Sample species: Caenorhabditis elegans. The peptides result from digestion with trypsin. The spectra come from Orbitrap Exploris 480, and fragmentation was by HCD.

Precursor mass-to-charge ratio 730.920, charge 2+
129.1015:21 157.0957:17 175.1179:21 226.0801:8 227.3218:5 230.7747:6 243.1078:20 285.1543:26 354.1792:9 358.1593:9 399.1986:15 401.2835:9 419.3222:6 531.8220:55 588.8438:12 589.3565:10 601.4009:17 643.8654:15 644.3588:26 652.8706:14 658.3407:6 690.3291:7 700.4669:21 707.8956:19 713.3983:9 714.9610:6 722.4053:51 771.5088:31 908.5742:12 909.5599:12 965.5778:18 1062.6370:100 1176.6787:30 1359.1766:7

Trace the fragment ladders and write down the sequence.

Neutral precursor mass: 1459.825 Da, from m/z 730.920 at charge 2+.

y fragments, read from the C-terminus, starting with one water and one proton (19.018):
y1 175.1179: +156.1001 = R
y3 401.2835: +226.1656 = a gap consistent with L/I + L/I
y5 601.4009: +200.1174 = perhaps L/I + S, or T + V (order unknown)
y6 700.4669: +99.0660 = V
y7 771.5088: +71.0419 = A
y8 908.5742: +137.0654 = H
y9 965.5778: +57.0036 = G
y10 1062.6370: +97.0592 = P
y11 1176.6787: +114.0417 = N
How far from the last y ion to MH+? 284.15 = perhaps Q + R (order unknown)

b series read N-terminus first; origin at a proton (1.007):
b? 157.0957: +156.0884 = perhaps R, or G + V (order unknown)
b? 285.1543: +128.0586 = Q
b? 399.1986: +114.0443 = N
b? 690.3291: +291.1305 = perhaps Q + Y (order unknown)

So far the sequence reads <156.0884>QNPGHAV<200.1174><226.1656>R, with masses in place of the unread parts.

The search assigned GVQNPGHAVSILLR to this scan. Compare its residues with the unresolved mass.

156.0884 Da is GV, whose residues add up to 156.090.
200.1174 Da is SI, whose residues add up to 200.116.
226.1656 Da is LL, whose residues add up to 226.168.
Calculated mass 1459.826 Da; observed 1459.825 Da.

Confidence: almost certain, 99%
Ion assignments:
y(1): 175.1179
y(3): 401.2835
y(5): 601.4009
y(6): 700.4669
y(7): 771.5088
y(8): 908.5742
y(9): 965.5778
y(10): 1062.6370
y(10)++: 531.8220
y(11): 1176.6787
y(11)++: 588.8438
y(12)++: 652.8706
b(2): 157.0957
b(3): 285.1543
b(4): 399.1986
b(7): 690.3291
b(13)++: 643.8654
y(12)-NH3++: 644.3588
a(2): 129.1015
prec-NH3++: 722.4053
internal QN: 243.1078